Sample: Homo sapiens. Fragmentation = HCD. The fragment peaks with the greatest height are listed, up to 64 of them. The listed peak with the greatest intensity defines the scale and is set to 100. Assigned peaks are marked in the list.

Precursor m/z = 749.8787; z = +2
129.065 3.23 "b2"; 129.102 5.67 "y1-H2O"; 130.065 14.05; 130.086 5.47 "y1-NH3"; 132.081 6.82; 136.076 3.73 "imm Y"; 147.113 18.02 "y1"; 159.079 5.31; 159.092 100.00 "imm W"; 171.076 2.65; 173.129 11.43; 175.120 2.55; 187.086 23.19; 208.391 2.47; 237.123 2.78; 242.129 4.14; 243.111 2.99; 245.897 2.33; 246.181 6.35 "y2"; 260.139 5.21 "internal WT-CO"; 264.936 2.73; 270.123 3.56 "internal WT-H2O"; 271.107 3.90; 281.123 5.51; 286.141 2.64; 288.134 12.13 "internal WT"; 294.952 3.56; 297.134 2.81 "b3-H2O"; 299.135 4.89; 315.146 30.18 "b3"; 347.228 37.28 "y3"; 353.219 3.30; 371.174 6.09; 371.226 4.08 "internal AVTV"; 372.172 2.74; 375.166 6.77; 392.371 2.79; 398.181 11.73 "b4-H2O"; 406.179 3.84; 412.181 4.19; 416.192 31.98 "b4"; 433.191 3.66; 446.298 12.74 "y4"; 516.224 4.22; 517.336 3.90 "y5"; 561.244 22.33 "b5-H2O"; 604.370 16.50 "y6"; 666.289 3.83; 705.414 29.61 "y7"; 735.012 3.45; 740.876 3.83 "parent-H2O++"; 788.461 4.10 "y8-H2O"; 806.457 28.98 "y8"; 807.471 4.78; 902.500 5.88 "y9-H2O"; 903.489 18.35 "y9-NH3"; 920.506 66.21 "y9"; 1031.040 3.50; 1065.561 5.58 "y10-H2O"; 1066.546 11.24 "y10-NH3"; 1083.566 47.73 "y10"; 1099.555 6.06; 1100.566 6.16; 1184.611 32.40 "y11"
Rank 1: GAWTYNTTSAVTVK
Posterior probability: 99%
PTMs: none | Formula: C67H103N17O22 | Calculated mass: 1497.7464 Da | Mass error: -2.3 ppm | Intensity explained: 78% | Protein match: Large ribosomal subunit protein eL43 (RPL37A, P61513) | Residues: 67-80 | Taxon: Homo sapiens | Residues whose order the peaks leave open: G1-A2